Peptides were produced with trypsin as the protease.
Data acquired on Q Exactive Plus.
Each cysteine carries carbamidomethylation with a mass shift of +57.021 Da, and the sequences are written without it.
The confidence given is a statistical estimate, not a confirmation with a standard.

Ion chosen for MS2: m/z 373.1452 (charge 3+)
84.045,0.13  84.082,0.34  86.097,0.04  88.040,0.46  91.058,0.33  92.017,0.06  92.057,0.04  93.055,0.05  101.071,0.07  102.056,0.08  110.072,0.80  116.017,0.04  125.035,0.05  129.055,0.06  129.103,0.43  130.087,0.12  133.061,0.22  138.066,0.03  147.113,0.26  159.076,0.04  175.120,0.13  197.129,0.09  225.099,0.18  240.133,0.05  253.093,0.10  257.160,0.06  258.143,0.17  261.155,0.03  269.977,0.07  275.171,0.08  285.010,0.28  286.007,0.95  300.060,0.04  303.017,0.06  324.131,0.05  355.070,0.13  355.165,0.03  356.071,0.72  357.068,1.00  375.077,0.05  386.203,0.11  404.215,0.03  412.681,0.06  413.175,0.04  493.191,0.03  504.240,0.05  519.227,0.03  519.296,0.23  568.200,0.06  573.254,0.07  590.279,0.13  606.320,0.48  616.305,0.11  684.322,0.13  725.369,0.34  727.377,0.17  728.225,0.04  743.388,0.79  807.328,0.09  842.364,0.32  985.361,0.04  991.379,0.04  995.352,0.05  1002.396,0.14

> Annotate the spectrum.
147.113 is y1, 275.171 is y2, 404.215 is y3, 590.279 is y5, 842.364 is y7, 1002.396 is y8, 129.103 is y1-H2O, 130.087 is y1-NH3, 257.160 is y2-H2O, 258.143 is y2-NH3, 386.203 is y3-H2O, 573.254 is y5-NH3, 355.165 is y6-H2O^2, 412.681 is y7-H2O^2, 413.175 is y7-NH3^2, 985.361 is y8-NH3, 493.191 is y8-NH3^2, 88.040 is a1, 324.131 is int(DHA), 84.045 is Imm-E-H2O, 84.082 is Imm-K-NH3, 101.071 is Imm-Q, 102.056 is Imm-E, 110.072 is Imm-H

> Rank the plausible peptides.
DCDHADEQK
Reliability: high

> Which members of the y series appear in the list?
y1, y2, y3, y5, y7 and y8.

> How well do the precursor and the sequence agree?
m/z (calc) = 373.1453; error = -0.4 ppm.

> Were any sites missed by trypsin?
Missed sites: 0.

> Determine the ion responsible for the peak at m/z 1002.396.
The peak at m/z 1002.396 is y8: the last 8 residues (CDHADEQK), charge 1+.